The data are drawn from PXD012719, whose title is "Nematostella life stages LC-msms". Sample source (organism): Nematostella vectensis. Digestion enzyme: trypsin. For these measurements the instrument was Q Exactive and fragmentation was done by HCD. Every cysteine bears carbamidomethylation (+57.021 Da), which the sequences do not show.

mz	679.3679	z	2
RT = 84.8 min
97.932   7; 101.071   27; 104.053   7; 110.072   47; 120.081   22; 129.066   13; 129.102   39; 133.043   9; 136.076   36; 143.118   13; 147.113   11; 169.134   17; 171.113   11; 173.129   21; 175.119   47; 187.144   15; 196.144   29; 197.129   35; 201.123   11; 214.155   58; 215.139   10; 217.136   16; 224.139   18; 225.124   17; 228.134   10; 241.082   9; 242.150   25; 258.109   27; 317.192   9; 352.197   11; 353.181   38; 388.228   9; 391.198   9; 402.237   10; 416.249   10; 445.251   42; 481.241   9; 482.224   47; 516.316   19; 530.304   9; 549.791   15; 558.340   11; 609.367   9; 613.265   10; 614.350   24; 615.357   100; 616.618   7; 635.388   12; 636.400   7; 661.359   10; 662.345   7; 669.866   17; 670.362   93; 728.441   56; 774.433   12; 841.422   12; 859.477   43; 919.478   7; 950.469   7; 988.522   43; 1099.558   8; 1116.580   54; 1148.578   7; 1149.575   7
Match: QIQEMLGLGAAAR
Conf.: very high
Modified residues: none
Share of listed intensity explained: 62%
Bond coverage: 10 of 12
Source protein: Protein transport protein SEC23 (NEMVEDRAFT_v1g187740, A7SB00)
Protein positions: 200-212
Taxon: Nematostella vectensis
Neutral mass: 1356.721 Da
Stretches of unproven order: Q1-I2
Peak assignments:
- y7, 615.357
- precursor-18^2, 670.362
- a2, 214.155
- y8, 728.441
- y11, 1116.580
- b4-17, 482.224
- y1, 175.119
- y10, 988.522
- y9, 859.477
- y5, 445.251
- b3-17, 353.181
- a1, 101.071
- internal-QE, 258.109
- b2, 242.150
- b2-18, 224.139
- b2-17, 225.124
- y11-18^2, 549.791
- internal-GA, 129.066
- internal-LG-28, 143.118
- internal-LG, 171.113
- y6, 558.340
- b3-18, 352.197
- internal-GLG, 228.134
- b5-17, 613.265
- b4-18, 481.241
- y3, 317.192
- y4, 388.228
- y11-17, 1099.558
- Imm-M, 104.053